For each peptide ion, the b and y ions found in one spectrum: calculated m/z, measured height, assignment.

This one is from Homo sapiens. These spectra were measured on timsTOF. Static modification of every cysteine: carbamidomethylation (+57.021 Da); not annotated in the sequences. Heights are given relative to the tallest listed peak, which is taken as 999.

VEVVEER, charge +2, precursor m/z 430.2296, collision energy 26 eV
229.118 88 <b2>
304.162 106 <y2>
427.255 84 <b4>
433.204 310 <y3>
532.273 332 <y4>
631.341 999 <y5>
760.384 387 <y6>

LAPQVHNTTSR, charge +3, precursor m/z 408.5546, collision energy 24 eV
358.178 398 <y6^2>
363.199 437 <y3>
407.712 537 <y7^2>
464.246 542 <y4>
471.741 572 <y8^2>
520.268 999 <y9^2>
555.786 502 <y10^2>
578.289 567 <y5>
715.348 428 <y6>
814.417 273 <y7>
942.475 253 <y8>

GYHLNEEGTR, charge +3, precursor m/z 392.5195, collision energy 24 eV
175.119 216 <y1>
276.167 144 <y2>
293.143 270 <b5^2>
333.188 999 <y3>
357.664 107 <b6^2>
358.151 445 <b3>
462.231 669 <y4>
471.235 397 <b4>
478.233 151 <y8^2>
501.220 161 <b9^2>
585.278 256 <b5>
591.273 219 <y5>
705.316 40 <y6>
714.321 186 <b6>
818.400 102 <y7>

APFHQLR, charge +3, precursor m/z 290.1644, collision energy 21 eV
277.164 172 <y4^2>
288.203 272 <y2>
350.698 342 <y5^2>
399.224 159 <y6^2>
416.262 680 <y3>
553.320 999 <y4>
700.389 264 <y5>

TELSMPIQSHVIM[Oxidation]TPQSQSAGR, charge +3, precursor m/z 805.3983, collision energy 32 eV
231.098 372 <b2>
344.182 357 <b3>
390.210 251 <y4>
431.214 396 <b4>
466.233 435 <y9^2>
539.751 944 <y10^2>
562.254 353 <b5>
596.293 435 <y11^2>
612.308 431 <b11^2>
659.307 223 <b6>
733.359 262 <y7>
742.368 306 <b13^2>
772.391 419 <b7>
792.892 310 <b14^2>
821.902 294 <y15^2>
830.411 86 <y8>
878.444 306 <y16^2>
905.447 121 <b16^2>
926.970 999 <y17^2>
992.491 631 <y18^2>
1012.993 306 <b18^2>
1036.007 408 <y19^2>
1092.549 388 <y20^2>
1336.693 247 <b12>

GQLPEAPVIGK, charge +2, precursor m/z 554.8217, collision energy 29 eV
513.340 571 <y5>
584.377 195 <y6>
596.304 526 <b6>
713.419 503 <y7>
810.472 999 <y8>
923.556 526 <y9>

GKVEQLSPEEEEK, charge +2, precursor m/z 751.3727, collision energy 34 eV
405.198 659 <y3>
414.235 659 <b4>
655.377 736 <b6>
663.283 132 <y5>
742.409 845 <b7>
760.336 571 <y6>
847.368 999 <y7>
960.452 856 <y8>
1088.511 593 <y9>
1217.553 922 <y10>
1316.622 966 <y11>
1355.633 439 <b12>

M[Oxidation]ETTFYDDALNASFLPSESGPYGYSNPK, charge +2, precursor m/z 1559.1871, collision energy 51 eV
445.241 703 <y4>
608.304 347 <y5>
665.325 576 <y6>
789.312 356 <b6>
904.339 423 <b7>
982.463 415 <y9>
1069.495 372 <y10>
1090.403 93 <b9>
1203.487 542 <b10>
1382.622 999 <y13>
1475.599 372 <b13>
1495.706 279 <y14>
1622.668 406 <b14>

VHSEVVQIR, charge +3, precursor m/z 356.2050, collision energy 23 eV
237.135 676 <b2>
288.203 589 <y2>
416.262 999 <y3>
453.209 539 <b4>
515.330 381 <y4>
552.278 295 <b5>
614.398 410 <y5>
651.346 647 <b6>

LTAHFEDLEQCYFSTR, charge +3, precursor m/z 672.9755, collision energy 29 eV
363.199 359 <y3>
407.690 208 <b7^2>
423.235 132 <b4>
464.232 411 <b8^2>
481.213 279 <y7^2>
510.267 936 <y4>
528.753 999 <b9^2>
545.735 195 <y8^2>
570.303 346 <b5>
592.783 273 <b10^2>
602.277 225 <y9^2>
659.790 222 <y10^2>
672.798 216 <b11^2>
673.330 646 <y5>
699.346 168 <b6>
754.330 235 <b12^2>
814.373 386 <b7>
827.864 241 <b13^2>
833.361 716 <y6>
901.894 147 <y14^2>
921.904 187 <b15^2>
927.457 233 <b8>
952.418 153 <y15^2>
961.420 363 <y7>
1056.500 416 <b9>
1090.462 107 <y8>
1184.558 596 <b10>
1344.589 122 <b11>
1507.652 115 <b12>

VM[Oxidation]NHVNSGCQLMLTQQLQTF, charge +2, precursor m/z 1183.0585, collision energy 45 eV
395.193 595 <y3>
597.281 511 <b5>
636.335 999 <y5>
764.394 206 <y6>
865.441 648 <y7>
978.525 389 <y8>
1015.408 381 <b9>
1109.566 221 <y9>
1143.467 320 <b10>
1256.551 297 <b11>

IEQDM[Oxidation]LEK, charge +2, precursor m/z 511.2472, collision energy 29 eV
243.134 966 <b2>
536.275 621 <y4>
633.255 821 <b5>
651.302 999 <y5>
779.360 699 <y6>
875.382 721 <b7>
908.403 899 <y7>

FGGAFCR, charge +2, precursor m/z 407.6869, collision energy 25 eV
335.150 322 <y2>
482.218 568 <y3>
553.255 157 <y4>
610.277 604 <y5>
667.298 999 <y6>

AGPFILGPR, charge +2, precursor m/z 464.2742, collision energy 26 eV
329.193 468 <y3>
442.277 999 <y4>
486.271 258 <b5>
555.361 512 <y5>
656.377 213 <b7>
702.430 312 <y6>
799.482 423 <y7>
856.504 73 <y8>